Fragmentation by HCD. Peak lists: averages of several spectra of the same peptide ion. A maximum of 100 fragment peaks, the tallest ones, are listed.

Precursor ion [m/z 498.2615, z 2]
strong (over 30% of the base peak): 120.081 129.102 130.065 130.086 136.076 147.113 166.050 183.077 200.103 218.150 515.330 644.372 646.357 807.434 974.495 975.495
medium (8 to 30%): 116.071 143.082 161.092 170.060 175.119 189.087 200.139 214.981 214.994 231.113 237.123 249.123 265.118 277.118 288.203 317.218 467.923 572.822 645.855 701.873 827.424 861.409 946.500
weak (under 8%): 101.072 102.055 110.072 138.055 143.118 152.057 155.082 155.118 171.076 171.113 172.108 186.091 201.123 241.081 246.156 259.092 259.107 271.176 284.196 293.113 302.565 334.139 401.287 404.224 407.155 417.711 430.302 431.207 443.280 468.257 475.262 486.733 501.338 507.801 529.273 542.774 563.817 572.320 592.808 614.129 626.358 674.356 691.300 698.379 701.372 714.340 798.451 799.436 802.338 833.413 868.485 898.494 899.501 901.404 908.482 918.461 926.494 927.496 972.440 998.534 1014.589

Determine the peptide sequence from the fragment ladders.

With a charge of 2+, the precursor at m/z 498.2615 amounts to 994.508 Da as a neutral molecule.

y ions read from the C-terminal end; the starting point is water plus a proton (19.018):
y1 175.119: +156.101 = R
y2 288.203: +113.084 = L/I
y3 401.287: +113.084 = L/I
y4 515.330: +114.043 = N
y5 644.372: +129.042 = E
y6 807.434: +163.062 = Y
y7 908.482: +101.048 = T
From the end of the y ladder to the whole peptide (MH+): 87.03 = S

The matched sequence, STYENILR, has a theoretical mass of 994.508 Da. The steps do not tell L from I, so the letters chosen there are not shown by the ladders.

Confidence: 99%
Ions assigned: {"102.06": "E immonium", "136.08": "Y immonium", "161.09": "a2", "171.08": "b2-H2O", "175.12": "y1", "189.09": "b2", "271.18": "y2-NH3", "288.20": "y2", "334.14": "b3-H2O", "401.29": "y3", "404.22": "y6^2", "515.33": "y4", "626.36": "y5-H2O", "644.37": "y5", "807.43": "y6", "908.48": "y7"}